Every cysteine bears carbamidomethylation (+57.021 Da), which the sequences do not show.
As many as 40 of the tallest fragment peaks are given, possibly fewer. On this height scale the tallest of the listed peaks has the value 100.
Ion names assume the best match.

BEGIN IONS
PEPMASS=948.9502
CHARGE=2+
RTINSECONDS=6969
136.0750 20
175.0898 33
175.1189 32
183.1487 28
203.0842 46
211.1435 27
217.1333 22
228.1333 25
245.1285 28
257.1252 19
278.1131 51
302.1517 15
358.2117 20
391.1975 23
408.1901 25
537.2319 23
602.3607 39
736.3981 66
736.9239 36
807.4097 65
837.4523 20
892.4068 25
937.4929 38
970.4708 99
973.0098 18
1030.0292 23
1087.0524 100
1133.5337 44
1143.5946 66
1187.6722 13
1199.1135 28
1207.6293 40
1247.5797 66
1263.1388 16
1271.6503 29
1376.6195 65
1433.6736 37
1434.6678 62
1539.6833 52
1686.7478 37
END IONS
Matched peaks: 136.0750 imm Y, 175.1189 y1, 183.1487 a2, 211.1435 b2, 358.2117 b3, 408.1901 PFY internal, 537.2319 PFYE internal, 807.4097 y8, 892.4068 y15++, 970.4708 y9, 1133.5337 y10, 1247.5797 y11, 1376.6195 y12, 1539.6833 y13, 1686.7478 y14
What it could be:
#1 LPFYENYYAGGFNSVR: very strong
Mods: none
Precursor error: +0.8 ppm
Explained intensity: 41%
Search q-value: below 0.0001
Protein match: Outer membrane protein assembly factor BamA (opr86, Q9HXY4)
Position in protein: 636-651
Residues whose order the peaks leave open: A9-V15

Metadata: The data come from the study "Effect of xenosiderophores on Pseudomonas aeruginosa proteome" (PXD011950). The sample material stems from Pseudomonas aeruginosa PAO1. Sample conditions: strain: PAO1; material: cell lysate; medium: iron-starvation medium. The enzyme used for digestion was trypsin. Which instrument? Q Exactive.